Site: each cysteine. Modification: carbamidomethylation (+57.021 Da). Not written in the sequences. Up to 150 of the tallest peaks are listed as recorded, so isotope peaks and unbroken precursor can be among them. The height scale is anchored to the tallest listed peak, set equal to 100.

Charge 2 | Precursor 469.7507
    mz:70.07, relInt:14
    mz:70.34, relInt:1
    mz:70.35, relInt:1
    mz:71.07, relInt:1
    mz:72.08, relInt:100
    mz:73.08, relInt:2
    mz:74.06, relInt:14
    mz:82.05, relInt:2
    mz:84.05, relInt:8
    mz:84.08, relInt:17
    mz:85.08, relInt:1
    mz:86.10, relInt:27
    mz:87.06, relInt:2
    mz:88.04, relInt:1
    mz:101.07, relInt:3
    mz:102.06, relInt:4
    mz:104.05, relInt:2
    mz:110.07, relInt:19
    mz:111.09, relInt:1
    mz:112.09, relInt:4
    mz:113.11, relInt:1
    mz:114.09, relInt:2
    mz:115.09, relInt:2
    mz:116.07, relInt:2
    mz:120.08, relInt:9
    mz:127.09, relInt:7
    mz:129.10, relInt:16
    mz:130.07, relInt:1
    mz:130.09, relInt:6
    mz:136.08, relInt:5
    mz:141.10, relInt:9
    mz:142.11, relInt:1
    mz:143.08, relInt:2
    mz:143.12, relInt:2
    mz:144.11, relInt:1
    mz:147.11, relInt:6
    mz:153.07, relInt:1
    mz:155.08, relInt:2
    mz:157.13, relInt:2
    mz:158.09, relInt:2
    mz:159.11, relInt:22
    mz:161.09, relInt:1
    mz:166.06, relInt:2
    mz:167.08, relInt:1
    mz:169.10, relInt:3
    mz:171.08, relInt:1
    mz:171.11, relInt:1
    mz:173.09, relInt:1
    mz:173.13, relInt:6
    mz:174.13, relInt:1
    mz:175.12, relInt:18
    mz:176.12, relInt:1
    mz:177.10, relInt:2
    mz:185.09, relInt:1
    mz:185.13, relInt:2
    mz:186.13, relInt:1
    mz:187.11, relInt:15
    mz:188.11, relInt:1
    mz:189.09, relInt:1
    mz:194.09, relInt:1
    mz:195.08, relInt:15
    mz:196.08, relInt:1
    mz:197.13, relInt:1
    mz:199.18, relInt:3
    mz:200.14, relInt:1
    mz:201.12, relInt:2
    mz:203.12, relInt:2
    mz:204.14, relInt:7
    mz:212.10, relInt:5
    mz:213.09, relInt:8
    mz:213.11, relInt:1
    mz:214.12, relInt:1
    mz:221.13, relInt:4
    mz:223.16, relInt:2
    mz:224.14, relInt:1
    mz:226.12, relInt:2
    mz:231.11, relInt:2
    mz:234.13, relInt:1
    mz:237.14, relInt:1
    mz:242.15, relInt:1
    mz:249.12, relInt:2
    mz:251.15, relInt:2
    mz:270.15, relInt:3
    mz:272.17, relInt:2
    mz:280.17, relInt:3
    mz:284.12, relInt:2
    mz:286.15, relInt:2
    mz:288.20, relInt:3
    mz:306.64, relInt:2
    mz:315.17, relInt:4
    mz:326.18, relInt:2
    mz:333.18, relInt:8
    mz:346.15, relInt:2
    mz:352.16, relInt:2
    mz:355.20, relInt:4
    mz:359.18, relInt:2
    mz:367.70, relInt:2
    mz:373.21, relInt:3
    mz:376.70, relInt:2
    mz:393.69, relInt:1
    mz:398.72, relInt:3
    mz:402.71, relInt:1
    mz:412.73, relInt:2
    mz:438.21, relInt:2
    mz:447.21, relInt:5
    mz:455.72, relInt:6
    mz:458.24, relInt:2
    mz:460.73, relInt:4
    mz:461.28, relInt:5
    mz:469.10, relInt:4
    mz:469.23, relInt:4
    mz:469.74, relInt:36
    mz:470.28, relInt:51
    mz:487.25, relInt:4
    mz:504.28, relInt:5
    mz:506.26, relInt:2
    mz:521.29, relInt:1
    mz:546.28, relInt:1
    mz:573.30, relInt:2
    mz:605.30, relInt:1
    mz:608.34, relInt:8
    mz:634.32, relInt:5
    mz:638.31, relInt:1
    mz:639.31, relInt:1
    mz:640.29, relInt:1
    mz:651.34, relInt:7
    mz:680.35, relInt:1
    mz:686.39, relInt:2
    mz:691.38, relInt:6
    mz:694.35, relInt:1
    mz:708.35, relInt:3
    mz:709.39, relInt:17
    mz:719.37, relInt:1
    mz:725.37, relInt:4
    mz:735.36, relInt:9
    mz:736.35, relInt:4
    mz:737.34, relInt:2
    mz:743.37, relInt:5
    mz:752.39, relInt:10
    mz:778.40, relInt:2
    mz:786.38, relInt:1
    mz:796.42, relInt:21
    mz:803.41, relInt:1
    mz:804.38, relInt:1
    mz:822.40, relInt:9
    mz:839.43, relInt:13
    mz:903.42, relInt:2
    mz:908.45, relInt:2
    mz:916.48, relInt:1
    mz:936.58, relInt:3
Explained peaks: 147.11 is y1 | 204.14 is y2 | 333.18 is y3 | 504.28 is y4 | 651.34 is y5 | 326.18 is y5^2+ | 752.39 is y6 | 376.70 is y6^2+ | 839.43 is y7 | 187.11 is b2 | 735.36 is b6 | 129.10 is y1-H2O | 130.09 is y1-NH3 | 186.13 is y2-H2O | 315.17 is y3-H2O | 487.25 is y4-NH3 | 634.32 is y5-NH3 | 367.70 is y6-H2O^2+ | 822.40 is y7-NH3 | 169.10 is b2-H2O | 270.15 is b3-H2O | 359.18 is b6-H2O^2+ | 159.11 is a2 | 161.09 is internal ST-CO | 171.08 is internal ST-H2O | 189.09 is internal ST | 221.13 is internal TF-CO | 231.11 is internal TF-H2O | 249.12 is internal TF | 72.08 is Imm-V | 74.06 is Imm-T | 84.05 is Imm-E-H2O | 84.08 is Imm-K-NH3 | 102.06 is Imm-E | 120.08 is Imm-F | 73.08 is Imm-V iso1 | 85.08 is Imm-K-NH3 iso1 | 188.11 is b2 iso1
Sequences that fit:
1) VSTFK[Carbamyl]EGK	80%
2) [Carbamyl]-VSTFKEGK	5%
The site of the modification is ambiguous.
Measured neutral mass: 937.487 Da

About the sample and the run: Source organism: Enterobacter cloacae. Sample conditions: strain: ATCC 23355; material: cell lysate; extract: streptavidin enrichment of click-labelled proteins. Cleaved with trypsin. MS instrument: Q Exactive Plus. Fragment m/z values are singly charged equivalents where a charge could be assigned, and as recorded otherwise.